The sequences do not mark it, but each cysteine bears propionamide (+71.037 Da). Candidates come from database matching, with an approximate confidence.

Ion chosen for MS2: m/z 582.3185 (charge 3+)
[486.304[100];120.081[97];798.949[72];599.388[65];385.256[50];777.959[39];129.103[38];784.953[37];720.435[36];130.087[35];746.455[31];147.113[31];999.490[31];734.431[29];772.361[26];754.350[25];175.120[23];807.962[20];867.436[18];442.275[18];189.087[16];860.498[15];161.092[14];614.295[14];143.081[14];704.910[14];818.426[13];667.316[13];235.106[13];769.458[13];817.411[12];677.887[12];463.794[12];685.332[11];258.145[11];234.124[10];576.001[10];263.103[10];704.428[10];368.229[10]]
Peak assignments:
175.120: y1+ +R
385.256: y3+ +PL
486.304: y4+ +T
599.388: y5+ +L
746.455: y6+ +F
860.498: y7+ +N
263.103: b2+ +DF
614.295: b5+ +IHT
685.332: b6+ +A
772.361: b7+ +S
999.490: b9+ +IN
368.229: y3-NH3+
667.316: b6-H2O+
754.350: b7-H2O+
867.436: b8-H2O+
235.106: a2+
120.081: Imm-F
Best hit: DFIHTASINFLTPLR, 99%
Modifications: none
Formula: C81H125N21O22
Calculated monoisotopic mass: 1743.9308 Da
Mass error: +1.6 ppm
Share of listed intensity explained: 52%
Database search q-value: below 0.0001
Species: Bos taurus
Precursor neutral mass: 1743.934 Da
Order taken from the database: D1-F2, I3-T5, P13-L14

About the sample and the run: In terms of species, the sample is from Bos taurus. Proteolysis: trypsin. Data were collected on Q Exactive HF.